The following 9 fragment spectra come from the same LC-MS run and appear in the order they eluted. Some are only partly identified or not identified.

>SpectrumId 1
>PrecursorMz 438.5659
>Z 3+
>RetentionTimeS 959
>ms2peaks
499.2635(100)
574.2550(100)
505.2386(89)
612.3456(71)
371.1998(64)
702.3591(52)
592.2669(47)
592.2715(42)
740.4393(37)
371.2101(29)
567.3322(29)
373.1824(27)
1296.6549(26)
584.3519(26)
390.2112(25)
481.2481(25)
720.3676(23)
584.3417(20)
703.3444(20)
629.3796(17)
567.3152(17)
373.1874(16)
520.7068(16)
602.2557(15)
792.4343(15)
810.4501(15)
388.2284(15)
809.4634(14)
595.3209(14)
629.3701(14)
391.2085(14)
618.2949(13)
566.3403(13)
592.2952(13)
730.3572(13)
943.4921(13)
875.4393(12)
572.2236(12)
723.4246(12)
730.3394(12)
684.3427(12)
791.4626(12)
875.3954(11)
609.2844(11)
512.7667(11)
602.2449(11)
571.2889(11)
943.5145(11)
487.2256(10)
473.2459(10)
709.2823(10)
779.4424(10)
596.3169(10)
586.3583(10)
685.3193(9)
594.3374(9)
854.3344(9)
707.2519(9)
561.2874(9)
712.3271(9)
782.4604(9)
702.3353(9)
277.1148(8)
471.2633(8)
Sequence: RVDQLKS[Dehydrated]DQSR - 85%
Mods: dehydration on S7; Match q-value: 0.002; Order not shown by the fragments: R1-D3, Q9-R11
What each peak is: 390.2112 y3 | 505.2386 y4 | 574.2550 y5 | 702.3591 y6 | 943.4921 y8 | 371.1998 b3 | 499.2635 b4 | 612.3456 b5 | 740.4393 b6 | 809.4634 b7 | 373.1824 y3-NH3 | 487.2256 y4-H2O | 684.3427 y6-H2O | 685.3193 y6-NH3 | 481.2481 b4-H2O | 594.3374 b5-H2O | 595.3209 b5-NH3 | 723.4246 b6-NH3 | 791.4626 b7-H2O | 792.4343 b7-NH3 | 561.2874 b10-H2O++ | 584.3519 a5

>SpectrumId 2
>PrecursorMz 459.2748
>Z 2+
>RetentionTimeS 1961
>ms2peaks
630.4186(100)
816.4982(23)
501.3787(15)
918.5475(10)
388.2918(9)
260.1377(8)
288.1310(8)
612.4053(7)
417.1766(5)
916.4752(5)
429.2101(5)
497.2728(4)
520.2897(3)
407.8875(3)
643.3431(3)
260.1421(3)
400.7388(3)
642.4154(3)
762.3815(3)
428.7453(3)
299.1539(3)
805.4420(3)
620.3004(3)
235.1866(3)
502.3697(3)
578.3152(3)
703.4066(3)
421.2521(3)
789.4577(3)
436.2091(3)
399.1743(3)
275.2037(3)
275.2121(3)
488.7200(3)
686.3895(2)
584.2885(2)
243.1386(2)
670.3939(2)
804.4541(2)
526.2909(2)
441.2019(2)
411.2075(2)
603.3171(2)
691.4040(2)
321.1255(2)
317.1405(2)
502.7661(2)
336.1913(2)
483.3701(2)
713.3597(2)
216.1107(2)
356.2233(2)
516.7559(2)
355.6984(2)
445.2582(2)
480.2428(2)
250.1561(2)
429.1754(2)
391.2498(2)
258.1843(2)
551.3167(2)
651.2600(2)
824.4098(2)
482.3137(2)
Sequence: TWELLKK - 98%
Mods: none; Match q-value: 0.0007; Order not shown by the fragments: none
What each peak is: 275.2037 y2 | 388.2918 y3 | 501.3787 y4 | 630.4186 y5 | 816.4982 y6 | 288.1310 b2 | 417.1766 b3 | 643.3431 b5 | 258.1843 y2-NH3 | 612.4053 y5-H2O | 260.1377 a2 | 429.2101 int. WEL

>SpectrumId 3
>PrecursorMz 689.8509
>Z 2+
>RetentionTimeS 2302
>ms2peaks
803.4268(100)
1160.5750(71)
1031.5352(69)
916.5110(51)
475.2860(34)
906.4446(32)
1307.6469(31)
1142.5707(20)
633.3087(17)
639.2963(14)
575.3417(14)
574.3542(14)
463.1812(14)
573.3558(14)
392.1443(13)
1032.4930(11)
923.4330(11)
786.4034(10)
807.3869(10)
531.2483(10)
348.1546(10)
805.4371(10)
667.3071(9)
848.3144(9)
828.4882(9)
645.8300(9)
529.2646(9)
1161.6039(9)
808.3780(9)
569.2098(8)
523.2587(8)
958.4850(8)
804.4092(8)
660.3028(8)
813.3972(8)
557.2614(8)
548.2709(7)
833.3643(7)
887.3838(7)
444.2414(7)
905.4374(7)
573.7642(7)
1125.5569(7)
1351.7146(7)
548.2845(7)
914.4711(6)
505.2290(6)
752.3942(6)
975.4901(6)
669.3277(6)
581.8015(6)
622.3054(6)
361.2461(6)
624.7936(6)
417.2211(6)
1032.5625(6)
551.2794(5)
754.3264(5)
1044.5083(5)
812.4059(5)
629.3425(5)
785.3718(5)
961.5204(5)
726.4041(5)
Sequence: AFEDLNN[Deamidated]VNTLK - 60% / AFEDLN[Deamidated]NVNTLK - 35%
These differ only in where the modification sits.
What each peak is (first sequence): 361.2461 y3 | 475.2860 y4 | 574.3542 y5 | 803.4268 y7 | 916.5110 y8 | 1031.5352 y9 | 1160.5750 y10 | 1307.6469 y11 | 348.1546 b3 | 463.1812 b4 | 786.4034 y7-NH3 | 1142.5707 y10-H2O | 887.3838 b8-NH3 | 392.1443 int. FED | 505.2290 int. FEDL

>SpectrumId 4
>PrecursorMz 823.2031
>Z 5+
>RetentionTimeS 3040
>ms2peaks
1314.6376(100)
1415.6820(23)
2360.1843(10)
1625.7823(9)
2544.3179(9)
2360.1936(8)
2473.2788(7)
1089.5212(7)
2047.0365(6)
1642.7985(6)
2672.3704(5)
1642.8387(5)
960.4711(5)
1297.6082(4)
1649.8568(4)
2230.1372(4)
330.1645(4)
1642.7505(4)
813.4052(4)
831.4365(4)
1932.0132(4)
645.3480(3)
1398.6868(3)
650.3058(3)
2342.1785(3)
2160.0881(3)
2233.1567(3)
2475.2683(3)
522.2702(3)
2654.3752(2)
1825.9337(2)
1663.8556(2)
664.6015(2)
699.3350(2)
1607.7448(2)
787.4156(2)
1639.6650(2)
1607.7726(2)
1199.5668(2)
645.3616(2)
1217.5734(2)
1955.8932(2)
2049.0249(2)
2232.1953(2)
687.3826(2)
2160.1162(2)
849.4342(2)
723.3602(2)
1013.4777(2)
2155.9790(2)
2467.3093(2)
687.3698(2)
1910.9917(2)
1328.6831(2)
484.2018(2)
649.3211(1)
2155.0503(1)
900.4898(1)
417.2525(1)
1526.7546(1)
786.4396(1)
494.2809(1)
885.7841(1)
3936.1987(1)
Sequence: GFGFIEMNDDEGQQAIEALN[Deamidated]GREFN[Deamidated]GKELNVSEAKPR - 80%
What each peak is: 687.3826 y6 | 786.4396 y7 | 900.4898 y8 | 1932.0132 y17 | 2047.0365 y18 | 2160.1162 y19 | 2360.1843 y21 | 2473.2788 y22 | 2544.3179 y23 | 2672.3704 y24 | 522.2702 b5 | 1639.6650 b15 | 2342.1785 y21-H2O | 2654.3752 y24-H2O | 494.2809 a5

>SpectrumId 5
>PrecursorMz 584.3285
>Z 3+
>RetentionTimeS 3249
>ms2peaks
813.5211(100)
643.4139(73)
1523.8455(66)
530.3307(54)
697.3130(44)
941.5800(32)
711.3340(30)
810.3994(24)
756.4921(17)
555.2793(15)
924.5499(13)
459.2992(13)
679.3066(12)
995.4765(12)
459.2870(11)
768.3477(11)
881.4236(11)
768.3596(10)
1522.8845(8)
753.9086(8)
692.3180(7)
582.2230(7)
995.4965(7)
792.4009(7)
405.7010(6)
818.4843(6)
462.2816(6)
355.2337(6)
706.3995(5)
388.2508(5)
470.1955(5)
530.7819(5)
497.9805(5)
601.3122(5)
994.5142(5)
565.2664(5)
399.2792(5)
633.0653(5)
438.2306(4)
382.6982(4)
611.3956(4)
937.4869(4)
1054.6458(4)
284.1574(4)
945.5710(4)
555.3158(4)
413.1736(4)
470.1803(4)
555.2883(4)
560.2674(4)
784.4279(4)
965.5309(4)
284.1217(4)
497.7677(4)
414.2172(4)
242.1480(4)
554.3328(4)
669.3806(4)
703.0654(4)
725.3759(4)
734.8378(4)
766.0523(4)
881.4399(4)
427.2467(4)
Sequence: VQPADQ[Deamidated]GLQGLIAAGLAK - 50% / VQ[Deamidated]PADQGLQGLIAAGLAK - 40%
These differ only in where the modification sits.
What each peak is (first sequence): 388.2508 y4 | 459.2870 y5 | 530.3307 y6 | 643.4139 y7 | 756.4921 y8 | 813.5211 y9 | 941.5800 y10 | 1054.6458 y11 | 1523.8455 y16 | 697.3130 b7 | 810.3994 b8 | 995.4765 b10 | 924.5499 y10-NH3 | 669.3806 y14-H2O++ | 753.9086 y16-NH3++ | 679.3066 b7-H2O | 792.4009 b8-H2O | 242.1480 int. LQ | 284.1217 int. PAD | 355.2337 int. GLIA

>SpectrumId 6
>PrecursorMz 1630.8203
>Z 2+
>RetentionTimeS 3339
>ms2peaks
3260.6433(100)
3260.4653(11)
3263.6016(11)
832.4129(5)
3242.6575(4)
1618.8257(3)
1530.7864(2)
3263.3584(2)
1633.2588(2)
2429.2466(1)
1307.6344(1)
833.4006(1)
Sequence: TVQINEFPN[Deamidated]NSALVNPTLAQQFSTDIQNR - 20% / TVQINEFPNN[Deamidated]SALVNPTLAQQFSTDIQNR - 15% / TVQINEFPNNSALVNPTLAQQFSTDIQNR at M+1 - 15% / TVQINEFPNNSALVN[Deamidated]PTLAQQFSTDIQNR - 5%
What each peak is (first sequence): 833.4006 y7 | 1307.6344 y11 | 1618.8257 y14 | 2429.2466 y22 | 832.4129 b7

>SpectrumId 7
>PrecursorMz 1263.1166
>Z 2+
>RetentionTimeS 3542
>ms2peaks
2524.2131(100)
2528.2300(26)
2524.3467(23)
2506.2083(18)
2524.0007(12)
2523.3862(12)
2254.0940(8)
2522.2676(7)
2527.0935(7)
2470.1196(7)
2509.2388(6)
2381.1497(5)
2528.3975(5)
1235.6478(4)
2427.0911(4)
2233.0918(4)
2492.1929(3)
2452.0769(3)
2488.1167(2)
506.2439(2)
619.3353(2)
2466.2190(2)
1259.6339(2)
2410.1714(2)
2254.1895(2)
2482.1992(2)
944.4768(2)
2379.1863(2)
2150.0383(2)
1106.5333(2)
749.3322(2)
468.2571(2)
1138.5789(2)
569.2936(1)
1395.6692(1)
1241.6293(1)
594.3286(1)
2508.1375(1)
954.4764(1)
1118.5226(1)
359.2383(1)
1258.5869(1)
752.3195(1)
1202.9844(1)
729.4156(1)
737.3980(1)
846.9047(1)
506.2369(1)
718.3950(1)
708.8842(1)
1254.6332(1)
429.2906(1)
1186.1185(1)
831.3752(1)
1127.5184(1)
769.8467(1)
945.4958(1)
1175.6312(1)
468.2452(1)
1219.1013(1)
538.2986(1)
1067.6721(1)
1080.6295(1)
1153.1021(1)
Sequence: N[Deamidated]GVPVTDFLDAEQQ[Deamidated]QYVIEETK - 45% / N[Deamidated]GVPVTDFLDAEQQQ[Deamidated]YVIEETK - 35% / N[Deamidated]GVPVTDFLDAEQ[Deamidated]QQYVIEETK - 5%
These differ only in where the modification sits.
What each peak is (first sequence): 506.2439 y4 | 619.3353 y5 | 718.3950 y6 | 1138.5789 y9 | 1395.6692 y11 | 2254.0940 y19 | 2410.1714 y21 | 468.2452 b5 | 569.2936 b6 | 831.3752 b8 | 944.4768 b9 | 1118.5226 y19-H2O++

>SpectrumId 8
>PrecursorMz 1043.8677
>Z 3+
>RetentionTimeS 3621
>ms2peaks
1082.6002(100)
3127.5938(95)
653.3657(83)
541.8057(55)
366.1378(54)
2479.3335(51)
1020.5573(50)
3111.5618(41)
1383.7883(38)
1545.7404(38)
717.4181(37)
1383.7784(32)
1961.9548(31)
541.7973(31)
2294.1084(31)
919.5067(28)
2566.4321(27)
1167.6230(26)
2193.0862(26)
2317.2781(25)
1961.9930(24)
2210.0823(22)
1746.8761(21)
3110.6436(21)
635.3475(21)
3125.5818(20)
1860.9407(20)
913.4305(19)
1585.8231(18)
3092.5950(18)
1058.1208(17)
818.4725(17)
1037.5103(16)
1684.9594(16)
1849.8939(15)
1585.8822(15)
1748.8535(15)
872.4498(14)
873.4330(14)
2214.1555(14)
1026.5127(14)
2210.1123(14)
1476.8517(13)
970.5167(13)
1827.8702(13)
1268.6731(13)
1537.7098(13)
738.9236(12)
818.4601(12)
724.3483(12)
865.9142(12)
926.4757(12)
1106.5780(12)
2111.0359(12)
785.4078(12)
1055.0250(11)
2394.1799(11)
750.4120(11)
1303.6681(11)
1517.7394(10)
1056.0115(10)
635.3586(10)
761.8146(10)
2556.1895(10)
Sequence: SKLDDAQIVNAVENSYLTFTTTPTATSLK at M+1 - 45% / SKLDDAQIVNAVEN[Deamidated]SYLTFTTTPTATSLK - 35%
What each peak is (first sequence): 717.4181 y7 | 818.4601 y8 | 919.5067 y9 | 1020.5573 y10 | 1167.6230 y11 | 1268.6731 y12 | 970.5167 b9 | 1860.9407 b17 | 1961.9930 b18 | 1055.0250 b19++ | 2210.1123 b20 | 865.9142 b16-NH3++ | 2193.0862 b20-NH3 | 2294.1084 b21-NH3 | 2394.1799 b22-H2O

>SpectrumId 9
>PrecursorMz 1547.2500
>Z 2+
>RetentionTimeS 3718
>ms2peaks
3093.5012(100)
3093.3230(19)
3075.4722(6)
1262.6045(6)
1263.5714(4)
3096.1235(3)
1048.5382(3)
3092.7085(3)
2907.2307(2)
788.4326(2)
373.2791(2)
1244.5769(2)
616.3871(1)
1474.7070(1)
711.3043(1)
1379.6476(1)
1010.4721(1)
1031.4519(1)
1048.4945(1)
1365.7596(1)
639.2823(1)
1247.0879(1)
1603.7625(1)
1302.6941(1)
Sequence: VIEFNSDLESQPELLN[Deamidated]TDPYGDGWIIK - 45% / VIEFN[Deamidated]SDLESQPELLNTDPYGDGWIIK - 10%
These differ only in where the modification sits.
What each peak is (first sequence): 373.2791 y3 | 616.3871 y5 | 788.4326 y7 | 1048.5382 y9 | 1379.6476 y12 | 1262.6045 b11 | 1474.7070 y13-H2O | 1244.5769 b11-H2O | 3093.5012 p

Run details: Material from Chryseobacterium nematophagum was analysed. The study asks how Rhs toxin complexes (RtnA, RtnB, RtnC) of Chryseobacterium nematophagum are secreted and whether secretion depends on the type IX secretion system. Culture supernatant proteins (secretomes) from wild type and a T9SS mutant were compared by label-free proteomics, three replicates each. Sample conditions: material: culture supernatant (secreted proteins); time: overnight culture; extract: TCA precipitation. Digest: trypsin. What were the spectra measured on? timsTOF HT.